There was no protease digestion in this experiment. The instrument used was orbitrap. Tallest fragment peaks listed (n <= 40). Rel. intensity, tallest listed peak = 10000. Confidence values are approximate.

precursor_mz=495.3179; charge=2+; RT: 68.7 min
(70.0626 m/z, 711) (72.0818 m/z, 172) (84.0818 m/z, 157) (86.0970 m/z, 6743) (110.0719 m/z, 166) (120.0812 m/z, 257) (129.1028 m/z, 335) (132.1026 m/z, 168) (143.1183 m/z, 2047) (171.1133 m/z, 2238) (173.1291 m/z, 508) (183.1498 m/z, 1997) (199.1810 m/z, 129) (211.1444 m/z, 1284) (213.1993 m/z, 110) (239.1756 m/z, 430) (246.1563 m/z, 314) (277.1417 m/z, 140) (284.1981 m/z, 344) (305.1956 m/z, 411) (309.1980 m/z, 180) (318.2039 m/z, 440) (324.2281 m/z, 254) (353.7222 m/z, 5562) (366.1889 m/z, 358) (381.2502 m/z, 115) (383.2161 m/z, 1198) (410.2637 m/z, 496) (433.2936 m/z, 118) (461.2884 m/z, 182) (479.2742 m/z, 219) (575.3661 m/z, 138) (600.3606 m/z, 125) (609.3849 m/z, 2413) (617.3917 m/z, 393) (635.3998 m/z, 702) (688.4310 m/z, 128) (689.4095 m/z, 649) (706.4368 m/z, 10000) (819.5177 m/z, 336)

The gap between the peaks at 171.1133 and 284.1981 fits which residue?
The two peaks differ by 113.0848; this matches leucine or isoleucine (L/I), residue mass 113.0841.

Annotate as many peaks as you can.
* 246.1563 = y2
* 383.2161 = y3
* 609.3849 = y5
* 305.1956 = y5^2
* 706.4368 = y6
* 353.7222 = y6^2
* 819.5177 = y7
* 410.2637 = y7^2
* 171.1133 = b2
* 284.1981 = b3
* 381.2502 = b4
* 366.1889 = y3-NH3
* 479.2742 = y4-NH3
* 689.4095 = y6-NH3
* 143.1183 = a2
* 183.1498 = internal-LP-CO
* 211.1444 = internal-LP
* 324.2281 = internal-LLP
* 461.2884 = internal-PLLH
* 617.3917 = internal-PLLHR
* 86.0970 = L/I immonium
* 110.0719 = H immonium

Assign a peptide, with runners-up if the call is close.
GLLPLLHRA
Probability: 0.99

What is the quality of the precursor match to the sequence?
The mass error is +3.1 ppm, as the calculated m/z is 495.3164.

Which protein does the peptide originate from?
Protein farnesyltransferase subunit beta (FNTB, P49356), residues 306 to 314.

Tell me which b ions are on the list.
b2, b3 and b4.

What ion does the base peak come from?
mz=706.4368; ion=y6; description=the last 6 residues (PLLHRA), charge 1+